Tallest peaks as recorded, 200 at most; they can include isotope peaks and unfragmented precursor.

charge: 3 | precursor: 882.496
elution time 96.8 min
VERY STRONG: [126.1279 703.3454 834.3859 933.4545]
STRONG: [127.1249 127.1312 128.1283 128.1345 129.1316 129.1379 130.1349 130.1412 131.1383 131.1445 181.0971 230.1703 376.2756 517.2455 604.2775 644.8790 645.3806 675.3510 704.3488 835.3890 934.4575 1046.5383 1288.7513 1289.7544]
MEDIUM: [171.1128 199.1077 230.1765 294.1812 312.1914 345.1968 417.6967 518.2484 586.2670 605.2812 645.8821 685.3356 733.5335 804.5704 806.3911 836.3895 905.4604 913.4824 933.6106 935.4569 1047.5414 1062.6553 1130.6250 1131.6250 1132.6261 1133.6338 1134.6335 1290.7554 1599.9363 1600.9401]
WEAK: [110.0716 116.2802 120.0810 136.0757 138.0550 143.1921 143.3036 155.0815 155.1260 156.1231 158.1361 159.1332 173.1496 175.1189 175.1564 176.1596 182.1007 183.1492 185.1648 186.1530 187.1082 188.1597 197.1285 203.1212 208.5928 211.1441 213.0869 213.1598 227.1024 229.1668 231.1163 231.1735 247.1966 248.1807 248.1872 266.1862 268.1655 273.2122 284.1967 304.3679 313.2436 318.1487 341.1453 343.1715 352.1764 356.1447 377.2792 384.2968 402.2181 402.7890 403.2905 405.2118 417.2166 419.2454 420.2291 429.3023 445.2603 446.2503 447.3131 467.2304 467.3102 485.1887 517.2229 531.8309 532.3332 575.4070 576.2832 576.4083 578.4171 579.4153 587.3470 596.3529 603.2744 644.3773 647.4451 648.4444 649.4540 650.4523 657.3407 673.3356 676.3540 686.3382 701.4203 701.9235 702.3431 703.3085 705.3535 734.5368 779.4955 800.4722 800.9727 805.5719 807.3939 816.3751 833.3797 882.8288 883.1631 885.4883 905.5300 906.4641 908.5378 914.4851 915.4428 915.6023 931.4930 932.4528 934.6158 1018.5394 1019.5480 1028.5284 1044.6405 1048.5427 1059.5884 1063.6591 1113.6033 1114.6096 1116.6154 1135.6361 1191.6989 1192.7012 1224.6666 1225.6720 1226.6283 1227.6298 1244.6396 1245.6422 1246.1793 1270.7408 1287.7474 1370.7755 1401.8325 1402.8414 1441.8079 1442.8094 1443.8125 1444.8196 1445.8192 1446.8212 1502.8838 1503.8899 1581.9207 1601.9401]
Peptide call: [TMT6plex]-DGDSVMVLPTIPEEEAK[TMT6plex]K[TMT6plex] (confidence 99%)
Molecular formula: C108[13C]12H200N23[15N]3O37S
Theoretical neutral mass: 2644.4602 Da
Matched intensity: 87%
Bonds covered: 17 of 17
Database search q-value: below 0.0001
Measured neutral mass: 2644.466 Da
Stretches of unproven order: none
Ion assignments: 126.1279 reporter ion, 127.1249 reporter ion, 127.1312 reporter ion, 128.1283 reporter ion, 128.1345 reporter ion, 129.1316 reporter ion, 129.1379 reporter ion, 130.1349 reporter ion, 130.1412 reporter ion, 131.1383 reporter ion, 131.1445 reporter ion, 171.1128 PT-CO internal, 181.0971 PT-H2O internal, 182.1007 PT-H2O internal 13C, 183.1492 LP-CO internal, 185.1648 VL-CO internal, 187.1082 SV internal, 199.1077 PT internal, 203.1212 VM-CO internal, 211.1441 LP internal, 213.1598 VL internal, 227.1024 PE internal, 230.1703 tag ion, 231.1163 VM internal, 231.1735 tag ion 13C, 294.1812 LPT-H2O internal, 312.1914 LPT internal, 318.1487 SVM internal, 345.1968 b1, 356.1447 PEE internal, 376.2756 y1, 377.2792 y1 13C, 402.2181 b2, 402.7890 y3^2+, 403.2905 y3^2+ 13C, 417.2166 SVMV internal, 429.3023 AK[TMT6plex] internal, 467.3102 y4^2+, 485.1887 PEEE internal, 517.2455 b3, 518.2484 b3 13C, 531.8309 y5^2+, 532.3332 y5^2+ 13C, 576.2832 a4, 586.2670 b4-H2O, 587.3470 y6-H2O^2+, 596.3529 y6^2+, 604.2775 b4, 605.2812 b4 13C, 644.8790 y7^2+, 645.3806 y7^2+ 13C, 645.8821 y7^2+ 13C2, 675.3510 a5, 676.3540 a5 13C, 685.3356 b5-H2O, 686.3382 b5-H2O 13C, 701.4203 y8^2+, 701.9235 y8^2+ 13C, 703.3454 b5, 704.3488 b5 13C, 705.3535 b5 13C2, 733.5335 y2, 734.5368 y2 13C, 800.4722 y10^2+, 800.9727 y10^2+ 13C, 804.5704 y3, 805.5719 y3 13C, 806.3911 a6, 807.3939 a6 13C, 816.3751 b6-H2O, 834.3859 b6, 835.3890 b6 13C, 836.3895 b6 13C2, 905.4604 a7, 906.4641 a7 13C, 913.4824 PEEEAK[TMT6plex] internal, 914.4851 PEEEAK[TMT6plex] internal 13C, 915.4428 b7-H2O, 915.6023 y4-H2O, 933.4545 b7, 933.6106 y4, 934.4575 b7 13C, 934.6158 y4 13C, 935.4569 b7 13C2, 1018.5394 a8, 1019.5480 a8 13C, 1028.5284 b8-H2O, 1044.6405 y5-H2O, 1046.5383 b8, 1047.5414 b8 13C, 1048.5427 b8 13C2, 1062.6553 y5, 1063.6591 y5 13C, 1191.6989 y6, 1192.7012 y6 13C, 1226.6283 b10-H2O, 1227.6298 b10-H2O 13C, 1244.6396 b10, 1245.6422 b10 13C, 1270.7408 y7-H2O, 1288.7513 y7, 1289.7544 y7 13C, 1290.7554 y7 13C2, 1401.8325 y8, 1402.8414 y8 13C, 1502.8838 y9, 1503.8899 y9 13C, 1581.9207 y10-H2O, 1599.9363 y10, 1600.9401 y10 13C, 1601.9401 y10 13C2

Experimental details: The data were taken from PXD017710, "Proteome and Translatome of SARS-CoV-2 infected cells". Species sampled: Homo sapiens. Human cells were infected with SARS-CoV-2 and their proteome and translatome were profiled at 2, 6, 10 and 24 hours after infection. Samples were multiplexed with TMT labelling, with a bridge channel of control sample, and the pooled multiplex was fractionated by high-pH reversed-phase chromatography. Recorded for this sample: run type: fraction series; material: cells; fraction: 4. The protease used was trypsin. Fragment spectra were generated by HCD and measured on Q Exactive HF.